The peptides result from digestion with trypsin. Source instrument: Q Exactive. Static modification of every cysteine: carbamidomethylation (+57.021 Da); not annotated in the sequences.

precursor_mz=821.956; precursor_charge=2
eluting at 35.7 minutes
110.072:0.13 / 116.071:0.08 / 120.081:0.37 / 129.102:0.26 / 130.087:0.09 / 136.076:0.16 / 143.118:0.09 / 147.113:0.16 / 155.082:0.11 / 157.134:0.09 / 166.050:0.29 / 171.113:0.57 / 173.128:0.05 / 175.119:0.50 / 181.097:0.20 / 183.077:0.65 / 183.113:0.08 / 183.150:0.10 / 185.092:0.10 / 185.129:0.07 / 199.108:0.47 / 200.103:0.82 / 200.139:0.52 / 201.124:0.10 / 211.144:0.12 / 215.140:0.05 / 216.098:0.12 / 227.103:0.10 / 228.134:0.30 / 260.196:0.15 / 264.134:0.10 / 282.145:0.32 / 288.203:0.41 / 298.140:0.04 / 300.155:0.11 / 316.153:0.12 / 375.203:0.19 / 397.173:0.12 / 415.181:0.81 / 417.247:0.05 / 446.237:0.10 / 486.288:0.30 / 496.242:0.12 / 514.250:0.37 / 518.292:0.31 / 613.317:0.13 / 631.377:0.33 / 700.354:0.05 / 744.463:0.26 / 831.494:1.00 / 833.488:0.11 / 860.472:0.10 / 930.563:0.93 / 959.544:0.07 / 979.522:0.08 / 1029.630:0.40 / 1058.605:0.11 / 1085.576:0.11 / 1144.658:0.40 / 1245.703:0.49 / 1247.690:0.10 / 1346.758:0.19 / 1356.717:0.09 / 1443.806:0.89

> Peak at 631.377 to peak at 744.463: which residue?
A gap of 113.086 fits leucine or isoleucine (L/I), residue mass 113.084.

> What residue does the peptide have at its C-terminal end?
Arginine, symbol R.

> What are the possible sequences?
AQPTTDVVSLLTEIR
P(correct): 0.99

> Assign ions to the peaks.
171.113 int. PT-CO, 173.128 int. SL-CO, 175.119 y1, 181.097 int. PT-H2O, 183.077 b2-NH3, 183.113 int. SL-H2O, 199.108 int. PT, 200.103 b2, 201.124 int. SL, 215.140 int. LT, 282.145 int. PTT-H2O, 288.203 y2, 298.140 int. TDV-H2O, 300.155 int. PTT, 316.153 int. TDV, 415.181 int. PTTD, 417.247 y3, 514.250 int. PTTDV, 518.292 y4, 613.317 int. PTTDVV, 631.377 y5, 744.463 y6, 831.494 y7, 930.563 y8, 1029.630 y9, 1144.658 y10, 1245.703 y11, 1346.758 y12, 1443.806 y13

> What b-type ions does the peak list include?
b2.

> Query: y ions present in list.
y1, y2, y3, y4, y5, y6, y7, y8, y9, y10, y11, y12 and y13.